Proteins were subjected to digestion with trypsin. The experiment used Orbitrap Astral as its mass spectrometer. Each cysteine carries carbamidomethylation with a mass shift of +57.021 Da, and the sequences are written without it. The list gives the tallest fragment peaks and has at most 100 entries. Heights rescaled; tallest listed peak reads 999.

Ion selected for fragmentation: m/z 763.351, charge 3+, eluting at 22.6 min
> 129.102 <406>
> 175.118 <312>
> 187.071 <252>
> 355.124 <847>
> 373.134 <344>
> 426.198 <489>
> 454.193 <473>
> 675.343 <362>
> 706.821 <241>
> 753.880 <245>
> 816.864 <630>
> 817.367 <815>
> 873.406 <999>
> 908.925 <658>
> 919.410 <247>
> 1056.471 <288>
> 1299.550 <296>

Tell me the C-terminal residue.
R = arginine.

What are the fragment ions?
175.118 y1 +R
675.343 y6
919.410 y8 +ED
1056.471 y9 +H
1299.550 y11 +NE
706.821 y12^2 +L
816.864 y14^2 +GY
873.406 y15^2 +I
908.925 y16^2 +A
187.071 b2 +EG
373.134 b4 +AD
355.124 b4-18
454.193 b5-18
817.367 y14^2 iso1

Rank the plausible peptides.
EGADVAIGYLNEHEDAQETAR [confident]